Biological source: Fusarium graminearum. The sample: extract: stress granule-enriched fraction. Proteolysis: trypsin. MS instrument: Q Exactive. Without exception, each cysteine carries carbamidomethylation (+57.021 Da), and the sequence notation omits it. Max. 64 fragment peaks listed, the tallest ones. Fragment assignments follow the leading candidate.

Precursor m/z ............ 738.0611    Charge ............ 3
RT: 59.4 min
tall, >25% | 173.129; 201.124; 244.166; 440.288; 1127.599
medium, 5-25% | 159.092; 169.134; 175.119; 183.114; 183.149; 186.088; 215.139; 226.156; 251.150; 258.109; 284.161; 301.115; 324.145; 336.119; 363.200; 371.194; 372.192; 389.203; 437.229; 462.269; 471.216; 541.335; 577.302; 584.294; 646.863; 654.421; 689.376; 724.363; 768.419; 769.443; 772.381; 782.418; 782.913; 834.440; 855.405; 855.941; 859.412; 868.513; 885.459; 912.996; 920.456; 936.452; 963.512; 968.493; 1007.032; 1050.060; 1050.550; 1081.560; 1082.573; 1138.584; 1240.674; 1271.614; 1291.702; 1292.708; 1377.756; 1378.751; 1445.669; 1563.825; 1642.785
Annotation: 159.09 imm. W; 173.13 a2; 183.11 b2-H2O; 201.12 b2; 215.14 int(TL); 226.16 y2-H2O; 244.17 y2; 251.15 int(HL); 324.15 int(WH); 371.19 b4-H2O; 389.20 b4; 437.23 int(WHL); 440.29 y4; 471.22 int(FWH); 541.34 y5; 654.42 y6; 689.38 y13²⁺; 769.44 y7; 782.42 y14²⁺; 782.91 y14²⁺ 13C; 855.94 y15²⁺; 868.51 y8; 1050.06 y19²⁺; 1127.60 y11; 1240.67 y12; 1377.76 y13; 1378.75 y13 13C; 1563.83 y14
Proposed peptides: {"ISSTLFWHLGSDVDLTPVPK": "very strong, 99%"}
PTMs: none | Bond coverage: 14 of 19